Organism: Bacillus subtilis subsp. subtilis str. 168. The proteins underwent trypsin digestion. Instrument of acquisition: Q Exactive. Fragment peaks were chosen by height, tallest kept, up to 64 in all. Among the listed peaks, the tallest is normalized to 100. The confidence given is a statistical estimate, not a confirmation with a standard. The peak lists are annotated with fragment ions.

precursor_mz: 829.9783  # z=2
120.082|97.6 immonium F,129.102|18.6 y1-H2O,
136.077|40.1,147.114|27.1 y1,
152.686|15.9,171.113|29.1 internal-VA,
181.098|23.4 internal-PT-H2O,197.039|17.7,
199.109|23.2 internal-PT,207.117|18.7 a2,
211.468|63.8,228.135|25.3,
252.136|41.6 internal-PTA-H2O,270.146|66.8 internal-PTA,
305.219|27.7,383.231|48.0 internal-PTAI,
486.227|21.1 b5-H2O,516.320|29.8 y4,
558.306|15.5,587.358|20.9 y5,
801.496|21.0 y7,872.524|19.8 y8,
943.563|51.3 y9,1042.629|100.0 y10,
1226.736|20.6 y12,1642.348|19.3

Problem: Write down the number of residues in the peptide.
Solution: 16 amino acid residues.

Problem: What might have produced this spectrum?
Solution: FSPTAIVAAITAQIQK (confidence 0.99)

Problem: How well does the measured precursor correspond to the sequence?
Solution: Referenced to the computed m/z of 829.9774, the error is +1.0 ppm.

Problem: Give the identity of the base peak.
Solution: What appears at m/z 1042.629 is y10, namely the last 10 residues (VAAITAQIQK), charge 1+.